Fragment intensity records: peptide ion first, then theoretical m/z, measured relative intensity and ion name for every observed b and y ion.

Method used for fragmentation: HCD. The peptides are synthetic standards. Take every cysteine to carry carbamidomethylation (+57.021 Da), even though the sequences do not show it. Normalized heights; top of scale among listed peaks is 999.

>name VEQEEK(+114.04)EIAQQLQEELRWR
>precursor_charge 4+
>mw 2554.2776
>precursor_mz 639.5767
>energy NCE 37
       M/Z  intensity        ion
--------------------------------
   175.119        270         y1
   229.118        300         b2
   315.695         50      y4^2+
   357.177         70         b3
   361.198        100         y2
   444.738         40      y6^2+
   508.767        100      y7^2+
   565.309        260      y8^2+
   629.339        300      y9^2+
   693.368        410     y10^2+
   728.886        999     y11^2+
   770.386        130     b12^2+
   785.428        440     y12^2+
   849.950        509     y13^2+
   971.019        100     y14^2+
  1035.540        120     y15^2+
END

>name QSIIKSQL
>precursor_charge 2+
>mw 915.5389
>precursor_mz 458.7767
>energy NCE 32
       M/Z  intensity        ion
--------------------------------
   132.102        999         y1
   216.098        529         b2
   260.160        100         y2
   329.182        110         b3
   347.193        170         y3
   351.231         20      y6^2+
   393.229        380      b7^2+
   475.287        879         y4
   570.361         90         b5
   588.372        609         y5
   657.393        170         b6
   701.456        180         y6
   788.488        110         y7
END

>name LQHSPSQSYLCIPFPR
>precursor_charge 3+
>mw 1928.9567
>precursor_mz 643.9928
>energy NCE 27
       M/Z  intensity        ion
--------------------------------
   175.119         10         y1
   242.150         20         b2
   258.650        140      y4^2+
   272.172         70         y2
   315.192         20      y5^2+
   379.209         20         b3
   389.696         20      b7^2+
   395.207         20      y6^2+
   419.240         30         y3
   433.212         60      b8^2+
   451.749         20      y7^2+
   466.241         50         b4
   514.743         90      b9^2+
   516.293        999         y4
   571.285         70     b10^2+
   629.377        190         y5
   650.326         20         b6
   651.301         60     b11^2+
   778.384         40         b7
   789.408        470         y6
   844.914         20     y14^2+
   865.416         80         b8
   902.492        220         y7
  1028.480        100         b9
  1065.555         40         y8
  1141.564         60        b10
  1152.587         40         y9
  1301.594         30        b11
  1414.678         20        b12
END

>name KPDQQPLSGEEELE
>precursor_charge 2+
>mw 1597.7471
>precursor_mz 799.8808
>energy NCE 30
       M/Z  intensity        ion
--------------------------------
   148.060        500         y1
   226.155        100         b2
   261.145        909         y2
   341.182         70         b3
   519.230         50         y4
   540.770        230     b10^2+
   597.299        949         b5
   605.291        320     b11^2+
   669.812        460     b12^2+
   694.352         60         b6
   726.354        130     b13^2+
   807.436        689         b7
   894.468        430         b8
   951.489        170         b9
  1002.463        230         y9
  1080.532        460        b10
  1209.575        480        b11
  1338.617        999        b12
END

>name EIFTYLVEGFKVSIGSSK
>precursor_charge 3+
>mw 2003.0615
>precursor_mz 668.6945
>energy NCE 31
       M/Z  intensity        ion
--------------------------------
   147.113         90         y1
   234.145        100         y2
   243.134        280         b2
   321.177         50         y3
   378.198        340         y4
   390.202         30         b3
   403.243         10      y8^2+
   491.282         70         y5
   505.287        130     y10^2+
   569.809        270     y11^2+
   578.314        330         y6
   619.343        599     y12^2+
   675.885        889     y13^2+
   677.383        190         y7
   757.417        999     y14^2+
   805.478        150         y8
   807.940        709     y15^2+
   866.466         40         b7
   881.475        799     y16^2+
   952.546         80         y9
  1009.568        330        y10
  1138.610        350        y11
  1237.679        210        y12
  1350.763         60        y13
END

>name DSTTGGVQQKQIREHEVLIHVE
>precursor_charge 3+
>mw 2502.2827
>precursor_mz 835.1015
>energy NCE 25
       M/Z  intensity        ion
--------------------------------
   247.129        200         y2
   384.188        599         y3
  1004.016        400     b18^2+
  1050.071        400     y18^2+
  1060.558        999     b19^2+
  1129.088        200     b20^2+
END